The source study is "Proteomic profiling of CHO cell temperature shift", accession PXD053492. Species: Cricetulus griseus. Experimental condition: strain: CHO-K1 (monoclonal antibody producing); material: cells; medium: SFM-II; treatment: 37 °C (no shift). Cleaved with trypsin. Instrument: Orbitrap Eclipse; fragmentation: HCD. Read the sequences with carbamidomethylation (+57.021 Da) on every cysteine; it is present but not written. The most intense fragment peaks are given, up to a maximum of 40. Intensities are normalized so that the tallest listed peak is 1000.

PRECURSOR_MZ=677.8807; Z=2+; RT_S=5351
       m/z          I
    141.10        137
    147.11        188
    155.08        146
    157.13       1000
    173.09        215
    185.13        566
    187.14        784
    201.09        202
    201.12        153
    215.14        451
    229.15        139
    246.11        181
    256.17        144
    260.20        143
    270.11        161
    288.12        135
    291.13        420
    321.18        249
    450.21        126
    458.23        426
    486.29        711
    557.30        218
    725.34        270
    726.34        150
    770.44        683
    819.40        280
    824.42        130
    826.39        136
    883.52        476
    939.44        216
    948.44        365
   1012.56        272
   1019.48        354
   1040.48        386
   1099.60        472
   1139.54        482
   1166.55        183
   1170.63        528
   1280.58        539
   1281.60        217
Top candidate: AIASELGNLPELK
Conf.: confident
Formula: C60H103N15O20
Calculated mass: 1353.7504 Da
Share of listed intensity explained: 42%
Neutral mass: 1353.747 Da
Ions assigned: a2 = 157.13 | y4 = 486.29 | y7 = 770.44 | b2 = 185.13 | y11 = 1170.63 | y8 = 883.52 | y10 = 1099.60 | y9 = 1012.56 | y1 = 147.11 | internal ASE-18 = 270.11 | b3 = 256.17 | y2 = 260.20 | internal ASE = 288.12
Another precursor seems to contribute: TIVTDVFQGSMR [z=2] - b2 = 215.14 | y4 = 450.21 | y6 = 725.34 | y9 = 1040.48 | y10 = 1139.54